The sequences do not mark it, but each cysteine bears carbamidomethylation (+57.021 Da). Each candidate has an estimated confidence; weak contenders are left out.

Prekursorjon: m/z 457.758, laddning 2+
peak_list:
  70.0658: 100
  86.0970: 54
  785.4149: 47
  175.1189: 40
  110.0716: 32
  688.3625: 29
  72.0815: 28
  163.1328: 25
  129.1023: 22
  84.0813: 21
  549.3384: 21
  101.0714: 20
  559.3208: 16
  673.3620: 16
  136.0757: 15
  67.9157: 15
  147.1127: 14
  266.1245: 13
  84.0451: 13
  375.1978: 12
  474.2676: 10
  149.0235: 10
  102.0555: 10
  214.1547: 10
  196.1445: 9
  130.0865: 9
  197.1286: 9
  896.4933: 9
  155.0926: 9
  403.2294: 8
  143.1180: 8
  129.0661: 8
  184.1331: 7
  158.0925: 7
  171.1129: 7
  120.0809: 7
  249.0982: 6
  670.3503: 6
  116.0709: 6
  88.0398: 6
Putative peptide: QLAQVAER
Confidence in the match: moderate
Neutral mass: 913.501 Da
Marked peaks: [(72.0815, "imm V"), (84.0451, "imm E-H2O"), (86.0970, "imm L/I"), (101.0714, "a1"), (102.0555, "imm E"), (158.0925, "y1-NH3"), (175.1189, "y1"), (214.1547, "a2"), (375.1978, "y3"), (474.2676, "y4"), (673.3620, "y6")]

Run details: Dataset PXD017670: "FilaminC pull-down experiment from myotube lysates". The study's record names Homo sapiens and Mus musculus. Conditions of this sample: strain: C2 myotubes; material: myotube lysate pull-down eluate (gel band). Enzyme used for proteolysis: trypsin. Acquired on Q Exactive. Peaks come from MaxQuant's processed lists, in which most multiply charged fragments are given as 1+.